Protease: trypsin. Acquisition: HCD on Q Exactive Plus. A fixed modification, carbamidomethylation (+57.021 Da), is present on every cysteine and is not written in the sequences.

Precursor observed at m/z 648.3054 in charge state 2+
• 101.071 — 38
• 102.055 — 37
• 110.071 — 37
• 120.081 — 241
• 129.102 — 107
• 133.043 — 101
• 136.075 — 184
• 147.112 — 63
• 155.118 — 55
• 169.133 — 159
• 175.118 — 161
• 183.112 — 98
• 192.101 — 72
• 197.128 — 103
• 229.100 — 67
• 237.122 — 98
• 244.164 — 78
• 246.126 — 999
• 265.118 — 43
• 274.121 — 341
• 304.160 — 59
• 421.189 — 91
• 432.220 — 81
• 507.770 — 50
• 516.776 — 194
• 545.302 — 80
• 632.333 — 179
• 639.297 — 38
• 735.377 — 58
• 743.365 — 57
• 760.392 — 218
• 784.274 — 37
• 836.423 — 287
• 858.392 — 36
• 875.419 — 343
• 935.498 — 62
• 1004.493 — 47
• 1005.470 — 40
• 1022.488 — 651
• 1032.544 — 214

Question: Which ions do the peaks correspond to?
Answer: y1 = 175.12, y2 = 304.16, y3 = 432.22, y4 = 545.30, y5 = 632.33, y6 = 760.39, y7 = 875.42, y8 = 1022.49, b2 = 274.12, b3 = 421.19, y6-NH3 = 743.37, y7-NH3 = 858.39, a1 = 133.04, a2 = 246.13, precursor-H2O(2+) = 639.30, immonium Q = 101.07, immonium E = 102.06, immonium F = 120.08

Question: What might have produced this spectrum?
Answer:
1. CLFDQSLQER - very high
Probably mixed in: YTPVTFNAVER/2 at m/z 648.83, with b2 = 265.12, y6 = 735.38, y7 = 836.42, y8 = 935.50, y9 = 1032.54